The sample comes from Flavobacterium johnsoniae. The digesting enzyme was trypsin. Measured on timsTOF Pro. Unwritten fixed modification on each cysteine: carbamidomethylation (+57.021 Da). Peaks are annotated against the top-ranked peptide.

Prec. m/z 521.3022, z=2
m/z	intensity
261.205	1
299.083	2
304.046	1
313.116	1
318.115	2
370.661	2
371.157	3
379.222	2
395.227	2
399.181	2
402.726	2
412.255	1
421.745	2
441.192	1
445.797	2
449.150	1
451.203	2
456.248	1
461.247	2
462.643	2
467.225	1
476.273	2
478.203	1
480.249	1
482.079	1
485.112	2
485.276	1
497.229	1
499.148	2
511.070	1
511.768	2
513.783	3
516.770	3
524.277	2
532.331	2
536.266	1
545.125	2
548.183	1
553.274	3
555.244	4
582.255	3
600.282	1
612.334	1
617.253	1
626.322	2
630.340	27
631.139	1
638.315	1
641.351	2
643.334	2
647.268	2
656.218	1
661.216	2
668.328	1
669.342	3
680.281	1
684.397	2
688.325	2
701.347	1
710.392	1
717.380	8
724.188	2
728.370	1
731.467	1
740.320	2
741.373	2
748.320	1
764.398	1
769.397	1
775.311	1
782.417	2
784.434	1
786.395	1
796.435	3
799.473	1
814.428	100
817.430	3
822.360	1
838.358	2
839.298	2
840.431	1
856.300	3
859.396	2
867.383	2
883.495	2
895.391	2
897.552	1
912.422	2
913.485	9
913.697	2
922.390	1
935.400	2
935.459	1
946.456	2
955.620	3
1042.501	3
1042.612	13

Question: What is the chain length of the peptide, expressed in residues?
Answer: It has 10 residues.

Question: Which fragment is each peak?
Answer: 371.157 (int(SPGE)), 395.227 (b4-17), 412.255 (b4), 476.273 (y4), 555.244 (int(PSPGES)), 612.334 (y6-18), 630.340 (y6), 717.380 (y7), 764.398 (b8-18), 782.417 (b8), 796.435 (y8-18), 814.428 (y8), 913.485 (y9)

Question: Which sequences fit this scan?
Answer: {"KVPSPGESIK": "99%"}

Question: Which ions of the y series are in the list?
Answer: y4, y6, y7, y8 and y9.

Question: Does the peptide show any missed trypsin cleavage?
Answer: Missed cleavages: 1; C-terminal to K1.